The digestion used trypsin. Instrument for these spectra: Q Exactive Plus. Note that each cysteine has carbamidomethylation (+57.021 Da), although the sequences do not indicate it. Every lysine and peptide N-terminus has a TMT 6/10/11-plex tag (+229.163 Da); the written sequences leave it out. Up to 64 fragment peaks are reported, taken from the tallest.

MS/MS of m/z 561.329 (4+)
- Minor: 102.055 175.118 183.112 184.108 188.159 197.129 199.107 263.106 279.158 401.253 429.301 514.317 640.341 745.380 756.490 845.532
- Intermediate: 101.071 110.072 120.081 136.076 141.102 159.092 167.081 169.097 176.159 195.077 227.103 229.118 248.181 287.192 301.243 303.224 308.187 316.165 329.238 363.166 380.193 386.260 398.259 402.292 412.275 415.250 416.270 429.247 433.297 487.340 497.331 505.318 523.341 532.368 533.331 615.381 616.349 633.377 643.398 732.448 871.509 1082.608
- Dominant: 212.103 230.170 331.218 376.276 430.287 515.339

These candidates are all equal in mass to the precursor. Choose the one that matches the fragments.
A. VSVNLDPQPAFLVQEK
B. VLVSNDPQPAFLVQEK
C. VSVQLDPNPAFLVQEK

C = VSVQLDPNPAFLVQEK.

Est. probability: 99%
Ion assignments:
101.071,immonium Q
102.055,immonium E
120.081,immonium F
230.170,whole tag
301.243,a1
308.187,y3-H2O^2+
316.165,internal-PAF
329.238,b1
376.276,y1
380.193,internal-PNPA
398.259,b2-H2O
416.270,b2
429.247,internal-PAFL
487.340,a3
497.331,b3-H2O
505.318,y2
515.339,b3
616.349,y3-NH3
633.377,y3
640.341,internal-PNPAFL
643.398,b4
732.448,y4
845.532,y5
871.509,b6
1082.608,b8